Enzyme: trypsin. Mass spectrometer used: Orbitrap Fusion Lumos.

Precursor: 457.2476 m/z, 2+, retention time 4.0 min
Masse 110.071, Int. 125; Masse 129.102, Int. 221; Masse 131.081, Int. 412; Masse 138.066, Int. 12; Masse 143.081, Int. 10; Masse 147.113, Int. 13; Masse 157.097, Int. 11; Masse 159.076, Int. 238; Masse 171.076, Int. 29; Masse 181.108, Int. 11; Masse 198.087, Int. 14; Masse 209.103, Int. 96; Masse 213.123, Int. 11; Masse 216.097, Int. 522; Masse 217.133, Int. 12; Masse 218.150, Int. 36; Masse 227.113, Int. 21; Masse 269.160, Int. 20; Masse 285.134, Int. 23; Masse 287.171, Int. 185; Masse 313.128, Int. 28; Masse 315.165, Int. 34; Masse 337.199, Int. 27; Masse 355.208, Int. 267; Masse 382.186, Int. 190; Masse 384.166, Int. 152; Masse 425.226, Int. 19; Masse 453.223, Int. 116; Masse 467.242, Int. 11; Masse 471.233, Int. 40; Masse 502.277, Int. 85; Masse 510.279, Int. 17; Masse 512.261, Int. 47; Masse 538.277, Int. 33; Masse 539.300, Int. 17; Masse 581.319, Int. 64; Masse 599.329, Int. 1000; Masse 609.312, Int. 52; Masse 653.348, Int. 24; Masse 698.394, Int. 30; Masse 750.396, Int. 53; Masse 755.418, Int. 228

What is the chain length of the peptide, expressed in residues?
9 residues in total.

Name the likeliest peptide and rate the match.
SAGVPFHAK
P(correct): 0.99
Could also be: -

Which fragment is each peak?
147.113 y1; 218.150 y2; 355.208 y3; 502.277 y4; 599.329 y5; 698.394 y6; 755.418 y7; 159.076 b2; 216.097 b3; 315.165 b4; 129.102 y1-H2O; 337.199 y3-H2O; 198.087 b3-H2O; 131.081 a2; 287.171 a4; 157.097 internal GV; 181.108 internal HA-CO; 209.103 internal HA; 285.134 internal FH; 382.186 internal PFH; 453.223 internal PFHA; 110.071 Imm-H

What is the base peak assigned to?
m/z 599.329 is identified as y5, representing the last 5 residues (PFHAK), charge 1+.

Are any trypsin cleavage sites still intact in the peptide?
None.